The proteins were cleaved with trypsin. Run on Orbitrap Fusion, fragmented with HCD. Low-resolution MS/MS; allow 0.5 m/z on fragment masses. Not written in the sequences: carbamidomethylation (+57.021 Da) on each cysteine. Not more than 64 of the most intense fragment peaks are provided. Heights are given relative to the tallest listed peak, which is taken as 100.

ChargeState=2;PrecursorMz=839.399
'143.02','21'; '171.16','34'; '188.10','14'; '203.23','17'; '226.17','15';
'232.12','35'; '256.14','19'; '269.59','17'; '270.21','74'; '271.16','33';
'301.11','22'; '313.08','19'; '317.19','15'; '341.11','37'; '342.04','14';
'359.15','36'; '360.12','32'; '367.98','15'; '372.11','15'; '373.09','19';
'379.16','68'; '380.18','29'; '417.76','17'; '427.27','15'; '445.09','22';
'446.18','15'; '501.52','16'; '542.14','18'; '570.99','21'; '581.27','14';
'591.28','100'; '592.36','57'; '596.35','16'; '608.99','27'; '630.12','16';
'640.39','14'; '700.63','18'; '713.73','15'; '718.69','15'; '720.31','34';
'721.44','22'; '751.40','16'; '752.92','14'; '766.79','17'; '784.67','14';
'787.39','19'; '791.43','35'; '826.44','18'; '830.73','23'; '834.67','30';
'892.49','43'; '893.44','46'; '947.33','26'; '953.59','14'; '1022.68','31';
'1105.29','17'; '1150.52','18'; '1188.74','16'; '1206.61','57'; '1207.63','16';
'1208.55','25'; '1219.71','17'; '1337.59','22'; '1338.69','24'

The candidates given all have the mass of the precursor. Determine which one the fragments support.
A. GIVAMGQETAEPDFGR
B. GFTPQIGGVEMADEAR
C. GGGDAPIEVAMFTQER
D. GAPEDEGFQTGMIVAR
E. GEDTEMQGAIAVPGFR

A: GIVAMGQETAEPDFGR. b and y ions that find a matching peak: 11 for A, 1 for B, 0 for C, 3 for D and 3 for E.

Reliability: 99%
Peak assignments:
- b2, 171.16
- y2, 232.12
- b3, 270.21
- b4, 341.11
- y3, 379.16
- y5, 591.28
- b7-NH3, 640.39
- y6, 720.31
- y7, 791.43
- y8, 892.49
- y11, 1206.61
- y11 isotope, 1207.63
- y12, 1337.59